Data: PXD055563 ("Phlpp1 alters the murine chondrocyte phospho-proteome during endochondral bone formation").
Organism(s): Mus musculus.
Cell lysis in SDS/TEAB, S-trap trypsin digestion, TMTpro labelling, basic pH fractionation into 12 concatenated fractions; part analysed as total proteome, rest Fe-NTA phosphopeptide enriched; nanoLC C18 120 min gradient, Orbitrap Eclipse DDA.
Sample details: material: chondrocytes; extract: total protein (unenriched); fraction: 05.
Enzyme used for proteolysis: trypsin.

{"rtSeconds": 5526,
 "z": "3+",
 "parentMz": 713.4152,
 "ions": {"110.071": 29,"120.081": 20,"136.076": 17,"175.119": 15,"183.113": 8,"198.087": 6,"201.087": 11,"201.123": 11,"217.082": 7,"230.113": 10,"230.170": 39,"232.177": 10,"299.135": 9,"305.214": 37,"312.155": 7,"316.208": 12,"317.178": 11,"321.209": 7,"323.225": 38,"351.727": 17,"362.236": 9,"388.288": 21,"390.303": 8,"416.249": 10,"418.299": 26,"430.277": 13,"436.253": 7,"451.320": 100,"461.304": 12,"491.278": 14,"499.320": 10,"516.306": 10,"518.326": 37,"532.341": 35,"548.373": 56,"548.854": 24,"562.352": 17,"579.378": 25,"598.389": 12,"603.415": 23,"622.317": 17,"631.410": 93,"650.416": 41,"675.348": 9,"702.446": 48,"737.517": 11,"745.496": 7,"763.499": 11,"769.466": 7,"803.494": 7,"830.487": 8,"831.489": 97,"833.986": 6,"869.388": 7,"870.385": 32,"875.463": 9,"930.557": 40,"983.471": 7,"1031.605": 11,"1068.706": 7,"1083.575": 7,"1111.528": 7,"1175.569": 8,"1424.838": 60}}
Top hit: (tmtpro)-LNVAEVTQSEIAQK(tmtpro) (firm, 99%)
Modifications: a TMTpro tag on the N-terminus and a TMTpro tag on K14
Calculated mass: 2137.2240 Da
Share of listed intensity explained: 49%
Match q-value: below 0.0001
From protein: Alpha-parvin (Parva, Q9EPC1)
Protein positions: 141-154
Species: Mus musculus
Observed mass: 2137.224 Da
Residues whose order the peaks leave open: Q8-E10
Annotation: 451.320: y1; 579.378: y2; 650.416: y3; 763.499: y4; 418.299: b1; 532.341: b2; 631.410: b3; 702.446: b4; 831.489: b5; 930.557: b6; 1031.605: b7; 562.352: y2-NH3; 390.303: a1; 603.415: a3; 803.494: a5; 183.113: int. VT-H2O; 201.087: int. AE; 201.123: int. VT; 217.082: int. SE; 230.113: int. TQ; 305.214: whole tag